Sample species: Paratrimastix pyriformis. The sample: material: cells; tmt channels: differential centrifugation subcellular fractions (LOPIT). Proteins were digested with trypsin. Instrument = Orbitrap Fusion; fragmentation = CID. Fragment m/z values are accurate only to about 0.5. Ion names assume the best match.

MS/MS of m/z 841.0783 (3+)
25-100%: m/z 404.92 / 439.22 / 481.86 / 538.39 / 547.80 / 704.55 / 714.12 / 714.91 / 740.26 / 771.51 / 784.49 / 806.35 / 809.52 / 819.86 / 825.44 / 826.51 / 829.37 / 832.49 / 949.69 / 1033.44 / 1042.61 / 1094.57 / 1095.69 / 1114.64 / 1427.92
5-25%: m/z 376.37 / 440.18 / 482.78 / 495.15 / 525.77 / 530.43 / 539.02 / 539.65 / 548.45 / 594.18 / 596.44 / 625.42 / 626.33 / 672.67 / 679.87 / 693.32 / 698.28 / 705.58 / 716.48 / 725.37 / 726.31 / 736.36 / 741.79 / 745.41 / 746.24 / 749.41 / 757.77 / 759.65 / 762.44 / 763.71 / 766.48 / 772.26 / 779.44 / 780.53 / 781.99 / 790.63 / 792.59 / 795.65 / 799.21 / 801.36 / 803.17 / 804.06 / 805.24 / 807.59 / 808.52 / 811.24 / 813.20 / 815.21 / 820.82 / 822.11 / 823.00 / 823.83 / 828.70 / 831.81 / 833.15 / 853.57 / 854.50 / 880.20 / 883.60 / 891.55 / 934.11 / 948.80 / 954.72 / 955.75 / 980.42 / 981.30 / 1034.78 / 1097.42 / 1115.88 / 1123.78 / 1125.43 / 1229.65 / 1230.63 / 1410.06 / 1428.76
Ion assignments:
ion	m/z
y_3+	439.22
y_4+	538.39
y_5+	625.42
y_6+	740.26
y_7+	853.57
y_8+	954.72
y_9+	1114.64
y_10+	1229.65
y_12+	1427.92
y_12++	714.12
y_13++	771.51
y_14++	822.11
b_4+	693.32
b_5+	808.52
b_5++	404.92
b_8+	1094.57
b_8++	547.80
b_9++	596.44
b_11++	704.55
b_12++	784.49
b_14++	891.55
b_18++	1123.78
y_12+ 13C	1428.76
Shortlist:
1. [TMT6plex]-HQVVDATNPTDC[Carbamidomethyl]TLDSVYTR, very strong, 99%
PTMs: a TMT 6/10/11-plex tag on the N-terminus and carbamidomethylation on C12 | Elemental formula: C103[13C]4H170N29[15N]O38S | Precursor error: +0.5 ppm | Share of listed intensity explained: 30% | Species: Paratrimastix pyriformis | Stretches of unproven order: H1-V4, T19-R20